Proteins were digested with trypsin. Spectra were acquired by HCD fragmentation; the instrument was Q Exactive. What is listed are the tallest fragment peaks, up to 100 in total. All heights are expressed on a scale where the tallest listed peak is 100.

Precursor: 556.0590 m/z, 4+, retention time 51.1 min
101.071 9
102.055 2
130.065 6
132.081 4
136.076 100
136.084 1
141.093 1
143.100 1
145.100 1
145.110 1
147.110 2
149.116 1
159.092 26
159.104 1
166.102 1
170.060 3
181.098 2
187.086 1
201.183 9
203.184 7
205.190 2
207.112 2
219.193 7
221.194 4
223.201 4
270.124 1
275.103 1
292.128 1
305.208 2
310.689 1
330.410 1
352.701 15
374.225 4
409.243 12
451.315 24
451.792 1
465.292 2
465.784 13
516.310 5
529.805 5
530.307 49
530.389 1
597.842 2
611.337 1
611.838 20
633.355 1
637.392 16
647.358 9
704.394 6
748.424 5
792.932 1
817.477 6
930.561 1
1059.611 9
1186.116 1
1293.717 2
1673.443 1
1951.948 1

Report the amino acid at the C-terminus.
Lysine, written K.

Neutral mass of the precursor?
That works out to 2220.207 Da: (m/z − 1.00728) × 4.

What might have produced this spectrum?
1. [iTRAQ8plex]-RQDIIEYAYQWK[iTRAQ8plex], probability 0.99

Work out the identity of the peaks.
101.071 [Q immonium] | 102.055 [E immonium] | 136.076 [Y immonium] | 159.092 [W immonium] | 292.128 [int(YQ)] | 310.689 [y2-NH3²⁺] | 352.701 [b3²⁺] | 409.243 [b4²⁺] | 451.315 [y1] | 465.784 [b5²⁺] | 530.307 [b6²⁺] | 611.838 [b7²⁺] | 637.392 [y2] | 647.358 [b8²⁺] | 704.394 [b3] | 748.424 [y3-NH3] | 817.477 [b4] | 930.561 [b5] | 1059.611 [b6] | 1293.717 [b8]

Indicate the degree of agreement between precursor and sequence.
The calculated m/z equals 556.0611; accordingly, the error equals -3.8 ppm.

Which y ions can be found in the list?
y1 and y2.

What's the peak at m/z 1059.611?
The m/z 1059.611 peak is b6, meaning the first 6 residues (RQDIIE), charge 1+.

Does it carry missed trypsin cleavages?
1 skipped, after R1.